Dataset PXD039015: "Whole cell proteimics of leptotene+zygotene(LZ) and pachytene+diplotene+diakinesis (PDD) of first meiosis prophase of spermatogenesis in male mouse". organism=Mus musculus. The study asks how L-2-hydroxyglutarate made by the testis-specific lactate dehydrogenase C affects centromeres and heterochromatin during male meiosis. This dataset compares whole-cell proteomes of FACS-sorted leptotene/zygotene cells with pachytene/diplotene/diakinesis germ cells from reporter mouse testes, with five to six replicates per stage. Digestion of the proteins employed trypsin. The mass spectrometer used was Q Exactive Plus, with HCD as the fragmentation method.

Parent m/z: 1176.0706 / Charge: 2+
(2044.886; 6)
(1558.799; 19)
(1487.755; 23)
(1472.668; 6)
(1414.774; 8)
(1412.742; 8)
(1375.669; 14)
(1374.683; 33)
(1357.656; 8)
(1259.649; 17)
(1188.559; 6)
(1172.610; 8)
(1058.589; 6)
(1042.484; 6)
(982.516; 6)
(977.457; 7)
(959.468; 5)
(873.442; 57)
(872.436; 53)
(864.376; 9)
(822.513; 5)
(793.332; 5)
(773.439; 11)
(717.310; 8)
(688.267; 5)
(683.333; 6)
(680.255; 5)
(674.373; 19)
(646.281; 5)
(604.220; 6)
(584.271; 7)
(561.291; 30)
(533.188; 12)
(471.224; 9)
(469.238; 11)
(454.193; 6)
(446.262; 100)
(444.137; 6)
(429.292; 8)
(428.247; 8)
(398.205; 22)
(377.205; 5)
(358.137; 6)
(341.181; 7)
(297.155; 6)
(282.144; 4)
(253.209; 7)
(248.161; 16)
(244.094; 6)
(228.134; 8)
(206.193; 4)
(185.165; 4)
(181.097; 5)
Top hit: VSNYVDWLWEEMNSPRAVR
ID confidence: toss-up, 60%
Measured neutral mass: 2350.127 Da
Interpreted peaks: b7 = 864.376, b8 = 977.457, y9-NH3 = 1042.484, y10 = 1188.559